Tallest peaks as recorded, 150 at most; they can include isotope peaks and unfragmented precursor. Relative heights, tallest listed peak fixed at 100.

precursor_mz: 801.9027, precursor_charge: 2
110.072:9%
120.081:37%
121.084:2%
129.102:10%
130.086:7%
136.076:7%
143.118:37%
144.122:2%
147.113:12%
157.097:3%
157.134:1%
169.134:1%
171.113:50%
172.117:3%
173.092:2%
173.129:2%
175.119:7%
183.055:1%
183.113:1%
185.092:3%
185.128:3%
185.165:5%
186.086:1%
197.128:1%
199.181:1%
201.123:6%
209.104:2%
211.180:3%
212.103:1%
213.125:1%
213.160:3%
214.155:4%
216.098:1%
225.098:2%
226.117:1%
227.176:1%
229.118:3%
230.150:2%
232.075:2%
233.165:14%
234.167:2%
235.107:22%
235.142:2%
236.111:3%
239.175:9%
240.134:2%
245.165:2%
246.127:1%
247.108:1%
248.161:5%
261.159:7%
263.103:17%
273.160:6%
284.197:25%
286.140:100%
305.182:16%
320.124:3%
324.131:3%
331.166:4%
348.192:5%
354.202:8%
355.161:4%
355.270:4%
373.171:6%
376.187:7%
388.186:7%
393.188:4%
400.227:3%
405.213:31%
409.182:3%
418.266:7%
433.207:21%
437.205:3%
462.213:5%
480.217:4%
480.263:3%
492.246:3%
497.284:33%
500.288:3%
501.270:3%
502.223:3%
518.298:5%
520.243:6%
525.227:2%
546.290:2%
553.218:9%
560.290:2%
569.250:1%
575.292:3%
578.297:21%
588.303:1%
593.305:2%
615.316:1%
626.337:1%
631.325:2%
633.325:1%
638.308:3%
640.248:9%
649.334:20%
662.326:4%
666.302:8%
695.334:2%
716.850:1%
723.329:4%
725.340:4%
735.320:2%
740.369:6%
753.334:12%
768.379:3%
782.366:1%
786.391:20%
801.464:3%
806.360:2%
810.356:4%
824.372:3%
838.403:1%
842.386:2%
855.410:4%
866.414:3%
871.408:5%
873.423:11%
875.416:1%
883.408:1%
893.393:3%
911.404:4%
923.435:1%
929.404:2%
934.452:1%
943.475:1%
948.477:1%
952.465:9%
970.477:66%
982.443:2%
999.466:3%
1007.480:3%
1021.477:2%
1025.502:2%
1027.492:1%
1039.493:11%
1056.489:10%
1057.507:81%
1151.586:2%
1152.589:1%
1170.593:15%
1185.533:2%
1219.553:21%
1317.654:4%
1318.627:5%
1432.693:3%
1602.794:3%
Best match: GLDFISPSHAC(cam)IGTK 99%
Modifications: carbamidomethylation on C11
Chemical formula: C70H111N19O22S
Monoisotopic mass: 1601.7872 Da
Explained intensity: 69%
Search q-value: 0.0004
Measured neutral mass: 1601.791 Da
Stretches of unproven order: G1-L2
Assignments: [(110.072, "immonium H"), (120.081, "immonium F"), (121.084, "immonium F 13C"), (129.102, "y1-H2O"), (130.086, "y1-NH3"), (143.118, "a2"), (144.122, "a2 13C"), (147.113, "y1"), (157.097, "SP-CO internal"), (171.113, "b2"), (172.117, "b2 13C"), (173.129, "IS-CO internal"), (183.113, "IS-H2O internal"), (185.092, "SP internal"), (201.123, "IS internal"), (209.104, "HA internal"), (225.098, "SH internal"), (229.118, "LD internal"), (230.150, "y2-H2O"), (232.075, "AC(cam) internal"), (233.165, "FI-CO internal"), (234.167, "FI-CO internal 13C"), (235.107, "DF-CO internal"), (236.111, "DF-CO internal 13C"), (248.161, "y2"), (261.159, "FI internal"), (263.103, "DF internal"), (286.140, "b3"), (305.182, "y3"), (348.192, "FIS internal"), (376.187, "LDF internal"), (393.188, "PSHA internal"), (405.213, "a4"), (409.182, "SPSH internal"), (418.266, "y4"), (433.207, "b4"), (518.298, "a5"), (546.290, "b5"), (553.218, "PSHAC(cam) internal"), (560.290, "y5-H2O"), (578.297, "y5"), (615.316, "b6-H2O"), (631.325, "y6-H2O"), (633.325, "b6"), (649.334, "y6"), (666.302, "PSHAC(cam)I internal"), (716.850, "y13++"), (768.379, "y7-H2O"), (786.391, "y7"), (855.410, "y8-H2O"), (873.423, "y8"), (952.465, "y9-H2O"), (970.477, "y9"), (1025.502, "b10"), (1039.493, "y10-H2O"), (1057.507, "y10"), (1170.593, "y11"), (1185.533, "b11"), (1317.654, "y12"), (1432.693, "y13"), (1602.794, "precursor")]

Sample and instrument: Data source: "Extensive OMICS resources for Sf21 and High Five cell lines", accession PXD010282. Species listed for the study: Spodoptera frugiperda and Trichoplusia ni. Sample conditions: strain: Sf21; material: cells; extract: tryptic peptides, high pH reversed-phase prefractionated; method: MaxQuant Andromeda peak list, HCD FTMS. Enzyme used for proteolysis: trypsin. Peaks come from MaxQuant's processed lists, in which most multiply charged fragments are given as 1+.